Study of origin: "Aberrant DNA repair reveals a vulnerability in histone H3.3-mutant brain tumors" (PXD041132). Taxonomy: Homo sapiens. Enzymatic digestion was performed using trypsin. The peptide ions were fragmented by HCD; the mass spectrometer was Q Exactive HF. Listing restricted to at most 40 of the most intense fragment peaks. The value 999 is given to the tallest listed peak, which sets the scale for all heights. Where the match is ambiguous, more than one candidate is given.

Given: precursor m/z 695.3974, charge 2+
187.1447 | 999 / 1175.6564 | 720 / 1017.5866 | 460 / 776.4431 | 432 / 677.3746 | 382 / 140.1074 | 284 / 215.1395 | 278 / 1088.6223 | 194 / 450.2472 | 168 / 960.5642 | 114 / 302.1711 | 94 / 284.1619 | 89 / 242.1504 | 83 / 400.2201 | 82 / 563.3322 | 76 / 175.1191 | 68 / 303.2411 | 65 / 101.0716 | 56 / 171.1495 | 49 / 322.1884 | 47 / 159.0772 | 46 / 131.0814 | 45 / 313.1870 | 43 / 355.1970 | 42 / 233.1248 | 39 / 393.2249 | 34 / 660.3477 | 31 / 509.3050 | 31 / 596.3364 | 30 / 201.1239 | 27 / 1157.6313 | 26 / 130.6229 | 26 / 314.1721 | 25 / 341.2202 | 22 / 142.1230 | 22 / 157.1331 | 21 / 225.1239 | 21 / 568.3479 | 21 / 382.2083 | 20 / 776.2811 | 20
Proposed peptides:
  TISAGK(+56.03)VNLGAFR - 0.90
Modifications: propionylation on K6 | Chemical formula: C62H104N18O18 | Monoisotopic mass: 1388.7776 Da | Precursor mass error: +1.9 ppm | Bonds covered: 11 of 12 | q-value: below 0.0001 | Species: Homo sapiens | Neutral mass: 1388.780 Da | Stretches of unproven order: T1-I2
Interpreted peaks: {"a2+": 187.1447, "y11+": 1175.6564, "y9+": 1017.5866, "y7+": 776.4431, "y6+": 677.3746, "b2+": 215.1395, "y10+": 1088.6223, "y4+": 450.2472, "y8+": 960.5642, "b3+": 302.1711, "b3-H2O+": 284.1619, "int. GK(+56.03)": 242.1504, "int. SAGK(+56.03)": 400.2201, "y5+": 563.3322, "y1+": 175.1191, "y2+": 322.1884, "int. SA": 159.0772, "int. SA-CO": 131.0814, "int. AGK(+56.03)": 313.1870, "b4-H2O+": 355.1970, "y3+": 393.2249, "y6-NH3+": 660.3477, "b6-H2O+": 596.3364, "int. IS": 201.1239, "int. GK(+56.03)V": 341.2202}